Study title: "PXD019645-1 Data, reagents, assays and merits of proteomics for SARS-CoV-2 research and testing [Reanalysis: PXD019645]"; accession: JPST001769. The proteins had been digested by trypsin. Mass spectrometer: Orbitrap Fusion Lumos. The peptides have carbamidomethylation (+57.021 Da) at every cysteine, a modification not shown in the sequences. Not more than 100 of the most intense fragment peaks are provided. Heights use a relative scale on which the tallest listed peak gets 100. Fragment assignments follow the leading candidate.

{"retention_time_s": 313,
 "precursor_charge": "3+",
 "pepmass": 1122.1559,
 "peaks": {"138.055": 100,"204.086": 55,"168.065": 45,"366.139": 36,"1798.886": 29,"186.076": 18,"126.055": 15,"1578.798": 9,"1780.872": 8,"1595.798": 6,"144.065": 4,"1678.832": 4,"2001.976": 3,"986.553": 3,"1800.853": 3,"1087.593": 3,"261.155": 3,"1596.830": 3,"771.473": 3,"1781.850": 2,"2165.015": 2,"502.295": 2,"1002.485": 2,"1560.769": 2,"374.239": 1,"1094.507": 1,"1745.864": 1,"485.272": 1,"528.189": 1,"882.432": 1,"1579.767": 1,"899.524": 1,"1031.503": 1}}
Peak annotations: 138.055 (HexNAc fragment) | 144.065 (HexNAc fragment) | 168.065 (HexNAc-2H2O) | 186.076 (HexNAc-H2O) | 204.086 (HexNAc) | 261.155 (y(2)) | 366.139 (HexHexNAc) | 374.239 (y(3)) | 485.272 (y(4)-NH3) | 502.295 (y(4)) | 528.189 (Hex2HexNAc) | 771.473 (y(7)) | 899.524 (y(9)) | 986.553 (y(10)) | 1087.593 (y(11)) | 1094.507 (b(12)) | 1595.798 (Y0) | 1798.886 (Y1) | 2001.976 (Y2)
Match: EAGNHTSGAGLVQINK plus an N-glycan near 1769 Da; its composition is open (fairly high)
Measured neutral mass: 3363.446 Da